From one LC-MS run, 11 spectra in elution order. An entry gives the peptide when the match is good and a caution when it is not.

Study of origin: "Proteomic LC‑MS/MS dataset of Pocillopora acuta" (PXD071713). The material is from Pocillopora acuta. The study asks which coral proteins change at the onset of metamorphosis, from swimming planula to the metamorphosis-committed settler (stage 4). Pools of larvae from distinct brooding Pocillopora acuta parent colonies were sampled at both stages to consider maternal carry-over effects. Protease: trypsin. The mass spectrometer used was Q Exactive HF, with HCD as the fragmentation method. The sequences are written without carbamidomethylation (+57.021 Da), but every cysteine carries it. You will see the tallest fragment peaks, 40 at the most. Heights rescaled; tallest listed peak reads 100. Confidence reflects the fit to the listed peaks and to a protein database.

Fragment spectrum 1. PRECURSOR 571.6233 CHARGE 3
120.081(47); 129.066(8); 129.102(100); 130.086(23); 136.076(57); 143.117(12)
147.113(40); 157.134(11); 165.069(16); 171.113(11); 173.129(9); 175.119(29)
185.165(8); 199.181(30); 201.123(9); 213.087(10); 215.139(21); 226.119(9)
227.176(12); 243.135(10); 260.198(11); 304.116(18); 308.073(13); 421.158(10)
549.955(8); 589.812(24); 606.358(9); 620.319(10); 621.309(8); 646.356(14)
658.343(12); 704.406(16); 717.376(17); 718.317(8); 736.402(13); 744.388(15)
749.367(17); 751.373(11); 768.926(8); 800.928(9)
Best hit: M(ox)CIITNNDKFVNVK with an M+1 precursor (confidence 0.85)
Chemical formula: C73H122N20O23S2
Monoisotopic mass: 1710.8433 Da
Share of listed intensity explained: 40%
Fragment annotation: 129.102: y1-H2O; 120.081: imm(F); 147.113: y1; 589.812: y10(2+); 130.086: y1-NH3; 646.356: y11(2+); 308.073: b2; 421.158: b3; 606.358: y5; 549.955: prec-CH4SO(3+)

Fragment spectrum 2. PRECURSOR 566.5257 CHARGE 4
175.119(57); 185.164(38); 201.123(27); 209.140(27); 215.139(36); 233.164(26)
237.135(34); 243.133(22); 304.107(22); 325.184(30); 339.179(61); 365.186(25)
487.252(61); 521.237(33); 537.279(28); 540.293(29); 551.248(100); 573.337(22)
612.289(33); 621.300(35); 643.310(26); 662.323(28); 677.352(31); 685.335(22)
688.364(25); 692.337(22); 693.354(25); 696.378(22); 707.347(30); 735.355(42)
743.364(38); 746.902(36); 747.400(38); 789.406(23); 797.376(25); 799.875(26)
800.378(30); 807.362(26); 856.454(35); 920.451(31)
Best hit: LFDKNNDGHISVEELGEAM(ox)K with an M+1 precursor (confidence 0.85)
Chemical formula: C96H152N26O35S
Monoisotopic mass: 2261.0634 Da
Share of listed intensity explained: 33%
Fragment annotation: 551.248: y5; 487.252: b4-NH3; 735.355: b13(2+); 621.300: b11(2+); 521.237: b9(2+); 612.289: b11-H2O(2+); 800.378: b14(2+)+i; 662.323: b12-NH3(2+); 799.875: b14(2+); 233.164: a2; 365.186: y3

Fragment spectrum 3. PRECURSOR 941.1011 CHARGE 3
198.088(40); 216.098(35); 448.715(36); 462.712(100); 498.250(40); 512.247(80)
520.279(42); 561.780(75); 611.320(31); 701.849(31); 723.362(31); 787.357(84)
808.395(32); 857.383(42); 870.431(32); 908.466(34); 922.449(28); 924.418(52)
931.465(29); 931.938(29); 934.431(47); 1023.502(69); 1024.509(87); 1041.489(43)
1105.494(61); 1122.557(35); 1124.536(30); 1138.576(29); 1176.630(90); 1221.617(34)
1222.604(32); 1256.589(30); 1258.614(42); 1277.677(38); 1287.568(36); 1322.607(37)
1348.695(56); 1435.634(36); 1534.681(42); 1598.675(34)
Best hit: GSAVNKDDHVVVYDNTGNFGFFM(ox)GGR with an M+2 precursor (confidence 0.90)
Chemical formula: C123H179N35O40S
Monoisotopic mass: 2818.2769 Da
Share of listed intensity explained: 60%
Fragment annotation: 462.712: b9(2+); 1024.509: b10+i; 787.357: b8; 512.247: b10(2+); 561.780: b11(2+); 1023.502: b10; 1105.494: y10; 924.418: b9; 934.431: y8; 1041.489: y10-CH4SO; 1534.681: y14-CH4SO; 198.088: b3-H2O; 1435.634: y13; 1122.557: b11; 216.098: b3; 1221.617: b12; 1598.675: y14; 870.431: y8-CH4SO; 611.320: b12(2+); 723.362: y7-CH4SO; 1256.589: y12-CH4SO

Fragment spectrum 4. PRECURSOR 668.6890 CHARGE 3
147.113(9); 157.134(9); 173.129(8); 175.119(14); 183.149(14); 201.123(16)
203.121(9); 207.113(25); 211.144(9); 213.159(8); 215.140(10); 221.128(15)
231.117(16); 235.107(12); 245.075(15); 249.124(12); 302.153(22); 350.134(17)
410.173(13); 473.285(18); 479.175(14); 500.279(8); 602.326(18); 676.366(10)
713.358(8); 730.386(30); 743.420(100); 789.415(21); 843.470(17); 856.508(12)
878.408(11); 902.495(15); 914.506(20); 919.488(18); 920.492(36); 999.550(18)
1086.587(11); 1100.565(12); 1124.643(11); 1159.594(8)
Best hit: IDKDFQMPLAIQEGLQR with an M+2 precursor (confidence 0.90)
Chemical formula: C88H144N24O27S
Monoisotopic mass: 2001.0353 Da
Share of listed intensity explained: 26%
Fragment annotation: 730.386: y6; 914.506: y8; 602.326: y5; 473.285: y4; 843.470: y7; 201.123: a2; 175.119: y1; 878.408: b7; 1124.643: y10; 1159.594: b10; 713.358: y6-NH3

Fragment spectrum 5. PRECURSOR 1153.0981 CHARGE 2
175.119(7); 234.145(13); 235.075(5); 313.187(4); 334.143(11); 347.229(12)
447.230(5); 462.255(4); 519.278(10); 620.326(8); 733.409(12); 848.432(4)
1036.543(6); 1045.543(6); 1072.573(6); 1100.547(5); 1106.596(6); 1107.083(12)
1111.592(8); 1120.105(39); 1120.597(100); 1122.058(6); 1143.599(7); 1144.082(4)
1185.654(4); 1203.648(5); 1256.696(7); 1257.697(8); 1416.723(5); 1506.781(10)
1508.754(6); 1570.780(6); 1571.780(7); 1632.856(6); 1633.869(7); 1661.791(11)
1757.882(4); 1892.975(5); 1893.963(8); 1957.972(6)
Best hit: M(ox)SVIVEGRPDIELDLTGDLSK with an M+2 precursor (confidence 0.99)
Chemical formula: C98H167N25O36S
Monoisotopic mass: 2302.1726 Da
Share of listed intensity explained: 32%
Fragment annotation: 234.145: y2; 347.229: y3; 733.409: y7; 334.143: b3; 1506.781: b14-CH4SO; 519.278: y5; 620.326: y6; 1571.780: b14+i; 1036.543: b10-CH4SO; 1570.780: b14; 1100.547: b10; 1203.648: y11; 447.230: b4; 235.075: b2; 462.255: y4; 848.432: y8; 1757.882: y16

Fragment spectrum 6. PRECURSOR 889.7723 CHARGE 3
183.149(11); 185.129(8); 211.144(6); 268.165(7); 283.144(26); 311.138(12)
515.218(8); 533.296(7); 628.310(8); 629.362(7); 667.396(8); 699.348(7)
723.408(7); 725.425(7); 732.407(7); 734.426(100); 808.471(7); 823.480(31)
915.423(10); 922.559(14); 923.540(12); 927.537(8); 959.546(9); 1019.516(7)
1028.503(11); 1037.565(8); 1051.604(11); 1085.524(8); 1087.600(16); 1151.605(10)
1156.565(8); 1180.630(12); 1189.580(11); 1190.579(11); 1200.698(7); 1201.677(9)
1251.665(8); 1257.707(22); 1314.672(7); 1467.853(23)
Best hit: TFEHIASEIGAEEAEEVGVEHLLR with an M+2 precursor (confidence 0.99)
Chemical formula: C116H181N31O41
Monoisotopic mass: 2664.3031 Da
Share of listed intensity explained: 31%
Fragment annotation: 823.480: y7; 922.559: y8; 1180.630: y10; 1028.503: b9; 1051.604: y9; 1189.580: b22(2+); 915.423: b8; 1156.565: b11; 628.310: b5; 515.218: b4; 1085.524: b10; 667.396: y5; 1251.665: y11; 1019.516: y19(2+); 699.348: b6

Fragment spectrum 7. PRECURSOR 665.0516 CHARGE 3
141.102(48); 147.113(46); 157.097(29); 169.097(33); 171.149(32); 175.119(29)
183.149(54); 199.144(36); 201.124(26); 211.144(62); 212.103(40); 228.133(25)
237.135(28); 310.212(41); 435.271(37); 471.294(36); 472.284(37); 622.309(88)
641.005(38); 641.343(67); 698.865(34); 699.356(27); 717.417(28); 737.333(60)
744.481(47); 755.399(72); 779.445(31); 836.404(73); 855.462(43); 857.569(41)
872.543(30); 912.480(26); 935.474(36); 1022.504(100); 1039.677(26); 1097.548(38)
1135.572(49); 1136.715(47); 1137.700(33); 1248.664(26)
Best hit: VVVHPIVLLSVVDHFYR with an M+1 precursor (confidence 0.99)
Chemical formula: C96H150N24O22
Monoisotopic mass: 1991.1357 Da
Share of listed intensity explained: 54%
Fragment annotation: 1022.504: y8; 622.309: y4; 836.404: y6; 211.144: int. PI; 737.333: y5; 183.149: int. PI-CO; 1135.572: y9; 744.481: b7; 857.569: b8; 310.212: int. PIV; 435.271: b4; 935.474: y7; 199.144: b2; 171.149: a2; 779.445: y13(2+); 175.119: y1; 237.135: int. VH; 201.124: int. LS; 1248.664: y10; 1039.677: b10-H2O

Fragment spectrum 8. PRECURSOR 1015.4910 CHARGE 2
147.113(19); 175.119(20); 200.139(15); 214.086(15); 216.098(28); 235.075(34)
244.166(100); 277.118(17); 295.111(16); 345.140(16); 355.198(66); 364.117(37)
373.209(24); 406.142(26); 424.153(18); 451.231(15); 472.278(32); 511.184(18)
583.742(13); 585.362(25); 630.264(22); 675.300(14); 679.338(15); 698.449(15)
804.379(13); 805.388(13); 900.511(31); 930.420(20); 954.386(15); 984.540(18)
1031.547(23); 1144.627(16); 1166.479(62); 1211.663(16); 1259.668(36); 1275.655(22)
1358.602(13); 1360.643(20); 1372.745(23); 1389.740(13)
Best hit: SM(ox)EYMIDLMSDIIVEPK (confidence 0.90)
Chemical formula: C88H144N18O30S3
Monoisotopic mass: 2028.9458 Da
Share of listed intensity explained: 56%
Fragment annotation: 244.166: y2; 355.198: y3-H2O; 364.117: b3; 1259.668: y11; 235.075: b2; 472.278: y4; 900.511: y8; 406.142: int. EYM-H2O; 585.362: y5; 373.209: y3; 1031.547: y9; 1372.745: y12; 147.113: y1; 424.153: int. EYM; 295.111: int. YM; 1144.627: y10; 698.449: y6

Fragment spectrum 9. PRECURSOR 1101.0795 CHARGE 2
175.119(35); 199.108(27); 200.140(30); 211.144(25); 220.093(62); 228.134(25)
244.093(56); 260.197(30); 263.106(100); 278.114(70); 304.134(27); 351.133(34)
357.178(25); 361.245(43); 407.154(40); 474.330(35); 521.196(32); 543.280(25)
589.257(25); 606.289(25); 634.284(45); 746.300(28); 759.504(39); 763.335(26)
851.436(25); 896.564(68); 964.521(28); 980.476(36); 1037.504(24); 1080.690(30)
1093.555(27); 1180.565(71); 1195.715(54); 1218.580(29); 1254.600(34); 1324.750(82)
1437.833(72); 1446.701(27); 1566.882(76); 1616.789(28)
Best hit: YNENLELEDAIHTAILTLK with an M+1 precursor (confidence 0.99)
Chemical formula: C98H158N24O33
Monoisotopic mass: 2199.1423 Da
Share of listed intensity explained: 57%
Fragment annotation: 1324.750: y12; 1566.882: y14; 1437.833: y13; 278.114: b2; 896.564: y8; 244.093: int. NE; 1195.715: y11; 634.284: b5; 361.245: y3; 407.154: b3; 759.504: y7; 474.330: y4; 521.196: b4; 260.197: y2; 1080.690: y10; 200.140: int. NL-CO; 746.300: b6-NH3; 763.335: b6; 228.134: int. NL; 357.178: int. ENL; 606.289: a5

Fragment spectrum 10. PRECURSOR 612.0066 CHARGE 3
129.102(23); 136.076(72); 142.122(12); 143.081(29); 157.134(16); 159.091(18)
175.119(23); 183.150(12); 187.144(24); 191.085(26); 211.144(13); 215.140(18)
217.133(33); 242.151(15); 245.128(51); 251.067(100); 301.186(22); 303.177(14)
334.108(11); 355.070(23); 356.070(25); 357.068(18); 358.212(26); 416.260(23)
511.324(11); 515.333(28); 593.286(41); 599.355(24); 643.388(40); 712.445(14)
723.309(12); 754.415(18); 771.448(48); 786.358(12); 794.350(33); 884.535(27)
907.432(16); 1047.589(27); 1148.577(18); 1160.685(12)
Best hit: LTPFILGALLAM(ox)YEHK with an M+1 precursor (confidence 0.90)
Chemical formula: C87H137N19O22S
Monoisotopic mass: 1831.9906 Da
Share of listed intensity explained: 21%
Fragment annotation: 136.076: imm(Y); 794.350: y6; 187.144: a2; 129.102: y1-H2O; 215.140: b2; 1148.577: y10; 907.432: y7; 723.309: y5

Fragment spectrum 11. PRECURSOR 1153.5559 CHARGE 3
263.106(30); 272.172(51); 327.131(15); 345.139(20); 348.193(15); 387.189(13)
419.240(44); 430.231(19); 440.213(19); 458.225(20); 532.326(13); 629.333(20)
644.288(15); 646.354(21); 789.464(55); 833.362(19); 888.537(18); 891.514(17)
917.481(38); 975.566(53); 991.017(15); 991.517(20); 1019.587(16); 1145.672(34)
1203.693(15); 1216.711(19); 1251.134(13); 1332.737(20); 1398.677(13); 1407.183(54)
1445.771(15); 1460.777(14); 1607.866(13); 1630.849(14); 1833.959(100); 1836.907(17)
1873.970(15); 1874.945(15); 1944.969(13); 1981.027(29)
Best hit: AADSLADPSEYENLFPEFQEALQAEQFLKR with an M+2 precursor (confidence 0.75) or AADSLADPSEYEN(deam)LFPEFQEALQAEQFLKR with an M+1 precursor (confidence 0.15)
Deamidation and a 13C precursor both add about 1 Da.
Fragment annotation (best match): 1833.959: y15; 1407.183: y23(2+); 917.481: y15(2+); 1981.027: y16; 1332.737: y11; 991.517: y16(2+)+i; 458.225: b5; 345.139: b4; 440.213: b5-H2O; 430.231: a5; 891.514: y7; 991.017: y16(2+); 644.288: b7; 327.131: b4-H2O; 1203.693: y10; 1460.777: y12; 387.189: int. ADSL; 1607.866: y13; 1398.677: y23-NH3(2+)